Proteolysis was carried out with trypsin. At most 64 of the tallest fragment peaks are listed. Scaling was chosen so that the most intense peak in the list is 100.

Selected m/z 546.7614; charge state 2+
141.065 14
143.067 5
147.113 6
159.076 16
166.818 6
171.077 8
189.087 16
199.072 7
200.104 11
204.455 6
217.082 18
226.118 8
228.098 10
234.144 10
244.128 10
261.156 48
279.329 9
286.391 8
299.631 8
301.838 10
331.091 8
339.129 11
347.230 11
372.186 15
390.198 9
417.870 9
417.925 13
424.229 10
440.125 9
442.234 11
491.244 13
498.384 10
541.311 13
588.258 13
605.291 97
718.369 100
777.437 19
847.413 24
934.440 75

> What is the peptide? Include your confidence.
GTSELNTENK - 0.99

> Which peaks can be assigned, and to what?
141.065 b_2-18
147.113 y_1
159.076 b_2
171.077 internal TS-18
189.087 internal TS
199.072 internal SE-18
217.082 internal SE
228.098 b_3-18
244.128 y_2-17
261.156 y_2
372.186 y_3-18
390.198 y_3
491.244 y_4
588.258 y_5-17
605.291 y_5
718.369 y_6
847.413 y_7
934.440 y_8

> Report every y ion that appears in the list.
y1, y2, y3, y4, y5, y6, y7 and y8.

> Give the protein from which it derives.
Transcription factor VIP1 (VIP1, Q9MA75), residues 246 to 255; number of other genes with the same peptide: 3.